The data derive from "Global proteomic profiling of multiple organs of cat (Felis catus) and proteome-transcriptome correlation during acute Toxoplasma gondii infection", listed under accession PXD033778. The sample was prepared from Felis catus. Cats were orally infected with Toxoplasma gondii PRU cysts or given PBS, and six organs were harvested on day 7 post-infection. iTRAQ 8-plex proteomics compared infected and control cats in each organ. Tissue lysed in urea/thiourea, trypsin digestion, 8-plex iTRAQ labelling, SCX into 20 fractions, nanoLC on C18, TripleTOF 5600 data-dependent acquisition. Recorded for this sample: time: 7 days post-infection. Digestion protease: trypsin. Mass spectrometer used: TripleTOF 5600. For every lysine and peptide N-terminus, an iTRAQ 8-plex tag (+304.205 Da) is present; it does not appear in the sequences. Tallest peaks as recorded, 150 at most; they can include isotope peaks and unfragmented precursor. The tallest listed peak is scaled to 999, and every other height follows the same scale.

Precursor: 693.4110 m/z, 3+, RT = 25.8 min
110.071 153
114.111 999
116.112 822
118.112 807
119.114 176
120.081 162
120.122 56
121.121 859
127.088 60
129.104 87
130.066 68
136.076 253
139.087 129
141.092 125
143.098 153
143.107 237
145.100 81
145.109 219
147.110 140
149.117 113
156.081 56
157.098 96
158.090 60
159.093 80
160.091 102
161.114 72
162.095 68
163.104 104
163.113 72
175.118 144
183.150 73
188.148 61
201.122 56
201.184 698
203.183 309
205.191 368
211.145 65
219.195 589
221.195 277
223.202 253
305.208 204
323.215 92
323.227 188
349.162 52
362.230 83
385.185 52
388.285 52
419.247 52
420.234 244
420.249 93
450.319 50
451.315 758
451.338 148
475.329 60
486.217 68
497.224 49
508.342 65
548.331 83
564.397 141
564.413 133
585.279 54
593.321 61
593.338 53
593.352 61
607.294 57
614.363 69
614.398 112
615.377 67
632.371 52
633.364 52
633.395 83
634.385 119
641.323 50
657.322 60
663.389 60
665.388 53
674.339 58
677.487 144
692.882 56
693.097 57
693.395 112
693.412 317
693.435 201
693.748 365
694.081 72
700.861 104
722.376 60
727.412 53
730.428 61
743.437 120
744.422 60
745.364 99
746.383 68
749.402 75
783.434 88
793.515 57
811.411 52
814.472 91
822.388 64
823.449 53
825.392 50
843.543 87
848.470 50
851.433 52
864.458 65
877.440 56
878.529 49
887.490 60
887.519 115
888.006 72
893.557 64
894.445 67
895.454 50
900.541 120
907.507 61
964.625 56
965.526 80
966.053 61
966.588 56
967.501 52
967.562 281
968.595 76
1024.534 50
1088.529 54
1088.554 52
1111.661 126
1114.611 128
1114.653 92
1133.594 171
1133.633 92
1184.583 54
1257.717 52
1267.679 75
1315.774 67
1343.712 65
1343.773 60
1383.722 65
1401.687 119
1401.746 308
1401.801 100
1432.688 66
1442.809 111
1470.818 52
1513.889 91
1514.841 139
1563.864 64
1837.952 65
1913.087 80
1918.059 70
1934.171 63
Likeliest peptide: DKDFATDIIK, very strong
PTMs: only the fixed ones
Formula: C73[13C]21H156N21[15N]3O27
Explained intensity: 36%
Backbone bonds with an ion: 7 of 9
Protein: inorganic diphosphatase (PPA1, A0ABI7YW96)
Position in protein: 212-221
Protein's organism: Felis catus
Neutral mass: 2077.211 Da
What each peak is: reporter at 114.111 | reporter at 116.112 | reporter at 118.112 | reporter at 119.114 | reporter at 120.122 | reporter at 121.121 | b1 at 420.234 | y1 at 451.315 | y2 at 564.397 | b5^2+ at 593.352 | y3 at 677.487 | precursor^3+ at 693.412 | precursor^3+ iso1 at 693.748 | precursor^3+ iso2 at 694.081 | b8-NH3^2+ at 749.402 | b9^2+ at 814.472 | y5 at 893.557 | b3 at 967.562 | y7 at 1111.661 | b4 at 1114.653 | b7-H2O at 1383.722 | b7 at 1401.746 | b8 at 1514.841